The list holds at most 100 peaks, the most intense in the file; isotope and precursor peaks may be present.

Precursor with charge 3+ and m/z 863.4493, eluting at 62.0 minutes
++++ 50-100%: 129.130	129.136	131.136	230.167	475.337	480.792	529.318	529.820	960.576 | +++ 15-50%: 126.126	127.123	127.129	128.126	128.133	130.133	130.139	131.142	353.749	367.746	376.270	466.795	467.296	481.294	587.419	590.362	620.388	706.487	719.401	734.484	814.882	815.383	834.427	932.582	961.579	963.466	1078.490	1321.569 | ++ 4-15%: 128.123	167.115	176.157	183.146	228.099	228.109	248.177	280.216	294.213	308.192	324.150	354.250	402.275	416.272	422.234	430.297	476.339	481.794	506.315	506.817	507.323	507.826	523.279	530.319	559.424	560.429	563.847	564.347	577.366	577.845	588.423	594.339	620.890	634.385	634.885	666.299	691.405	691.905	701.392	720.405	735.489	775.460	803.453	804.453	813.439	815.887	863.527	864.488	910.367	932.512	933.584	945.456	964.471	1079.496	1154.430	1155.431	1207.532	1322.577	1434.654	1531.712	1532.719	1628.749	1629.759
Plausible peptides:
- (+229.16)-K(+229.16)FPEPPINEDEDEDVK(+229.16): 99%
Modifications: a TMT 6/10/11-plex tag on the N-terminus, a TMT 6/10/11-plex tag on K1 and a TMT 6/10/11-plex tag on K16; Elemental formula: C107[13C]12H185N22[15N]3O38; Share of listed intensity explained: 84%; Bonds covered: 15 of 15; Source protein: Cholesterol transporter ABCA5 (Abca5, Q8K448); Position in protein: 1254-1269; Measured neutral mass: 2587.326 Da
Fragment assignments: 126.13 = reporter ion, 127.12 = reporter ion, 127.13 = reporter ion, 128.12 = reporter ion, 128.13 = reporter ion, 128.13 = reporter ion, 129.13 = reporter ion, 129.14 = reporter ion, 130.13 = reporter ion, 130.14 = reporter ion, 131.14 = reporter ion, 131.14 = reporter ion, 230.17 = intact tag, 294.21 = b1++, 308.19 = int(PPI), 324.15 = int(PEP), 367.75 = b2++, 376.27 = y1, 416.27 = b3++, 422.23 = int(PPIN), 475.34 = y2, 476.34 = y2 isotope, 480.79 = b4++, 481.29 = b4++ isotope, 481.79 = b4++ 2nd isotope, 529.32 = b5++, 529.82 = b5++ isotope, 530.32 = b5++ 2nd isotope, 559.42 = a1, 560.43 = a1 isotope, 577.85 = b6++, 587.42 = b1, 588.42 = b1 isotope, 590.36 = y3, 634.39 = b7++, 634.89 = b7++ isotope, 666.30 = int(PPINED), 691.41 = b8++, 691.91 = b8++ isotope, 701.39 = y4-H2O, 706.49 = a2, 719.40 = y4, 720.41 = y4 isotope, 734.48 = b2, 735.49 = b2 isotope, 813.44 = b10++, 814.88 = y12++, 815.38 = y12++ isotope, 815.89 = y12++ 2nd isotope, 834.43 = y5, 932.58 = a4, 933.58 = a4 isotope, 945.46 = y6-H2O, 960.58 = b4, 961.58 = b4 isotope, 963.47 = y6, 964.47 = y6 isotope, 1078.49 = y7, 1079.50 = y7 isotope, 1207.53 = y8, 1321.57 = y9, 1322.58 = y9 isotope, 1434.65 = y10, 1531.71 = y11, 1532.72 = y11 isotope, 1628.75 = y12, 1629.76 = y12 isotope

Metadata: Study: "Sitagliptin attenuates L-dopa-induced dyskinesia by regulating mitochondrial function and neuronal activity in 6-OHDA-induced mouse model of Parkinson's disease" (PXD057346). Derived from Mus musculus. Experimental condition: run type: fraction series; material: striatum; mixed conditions: vehicle + L-dopa and sitagliptin + L-dopa; fraction: fraction 09. Proteins were cut into peptides with trypsin. Instrument: Orbitrap Exploris 240; fragmentation: HCD.